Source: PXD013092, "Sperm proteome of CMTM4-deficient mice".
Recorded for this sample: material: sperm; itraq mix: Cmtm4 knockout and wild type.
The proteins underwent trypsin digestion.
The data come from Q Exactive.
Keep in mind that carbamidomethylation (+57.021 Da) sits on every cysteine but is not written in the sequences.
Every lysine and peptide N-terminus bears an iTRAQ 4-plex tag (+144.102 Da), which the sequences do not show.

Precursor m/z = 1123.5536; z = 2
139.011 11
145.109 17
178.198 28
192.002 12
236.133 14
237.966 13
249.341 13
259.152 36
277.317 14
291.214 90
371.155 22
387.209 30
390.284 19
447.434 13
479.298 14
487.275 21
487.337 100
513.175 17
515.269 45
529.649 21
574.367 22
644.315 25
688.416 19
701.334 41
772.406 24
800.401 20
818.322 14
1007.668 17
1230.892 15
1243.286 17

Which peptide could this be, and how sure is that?
NQQEGVCPEGSIDNSPVK, probability 99%

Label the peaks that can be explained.
y1 = 291.21, y2 = 390.28, y3 = 487.34, y4 = 574.37, y5 = 688.42, b1 = 259.15, b2 = 387.21, b3 = 515.27, b4 = 644.32, b5 = 701.33, b6 = 800.40, a3 = 487.28, a6 = 772.41, internal-PEGS = 371.16, intact tag = 145.11

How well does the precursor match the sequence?
Taking 1123.5517 as the calculated m/z, the error equals +1.7 ppm.

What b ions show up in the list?
b1, b2, b3, b4, b5 and b6.